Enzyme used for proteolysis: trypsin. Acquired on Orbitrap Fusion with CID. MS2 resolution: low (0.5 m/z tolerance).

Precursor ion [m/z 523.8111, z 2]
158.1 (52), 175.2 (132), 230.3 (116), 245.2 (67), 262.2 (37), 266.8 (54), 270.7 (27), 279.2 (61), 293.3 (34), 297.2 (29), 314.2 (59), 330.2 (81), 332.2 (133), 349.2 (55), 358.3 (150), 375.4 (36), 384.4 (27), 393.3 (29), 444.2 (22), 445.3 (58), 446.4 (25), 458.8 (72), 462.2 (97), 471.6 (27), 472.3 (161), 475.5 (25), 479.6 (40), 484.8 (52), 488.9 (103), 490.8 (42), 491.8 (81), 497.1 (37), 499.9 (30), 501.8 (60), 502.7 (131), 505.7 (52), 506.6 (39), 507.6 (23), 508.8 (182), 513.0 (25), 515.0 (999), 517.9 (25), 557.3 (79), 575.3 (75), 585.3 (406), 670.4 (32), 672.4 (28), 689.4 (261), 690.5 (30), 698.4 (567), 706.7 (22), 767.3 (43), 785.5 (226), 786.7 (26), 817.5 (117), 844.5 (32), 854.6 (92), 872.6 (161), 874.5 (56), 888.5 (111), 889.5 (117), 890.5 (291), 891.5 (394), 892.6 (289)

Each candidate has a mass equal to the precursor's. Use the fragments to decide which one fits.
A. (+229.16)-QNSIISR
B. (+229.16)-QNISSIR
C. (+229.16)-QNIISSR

It is C, (+229.16)-QNIISSR. The b and y ion matches total 10 for A, 10 for B and 12 for C.

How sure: high, 99%
Ions assigned: 158.1 is y1-17; 175.2 is y1; 245.2 is y2-17; 262.2 is y2; 330.2 is a1; 332.2 is y3-17; 349.2 is y3; 358.3 is b1; 445.3 is y4-17; 462.2 is y4; 472.3 is b2; 515.0 is p-18^2; 575.3 is y5; 585.3 is b3; 670.4 is a4; 672.4 is y6-17; 689.4 is y6; 690.5 is y6 iso1; 698.4 is b4; 785.5 is b5; 844.5 is a6; 854.6 is b6-18; 872.6 is b6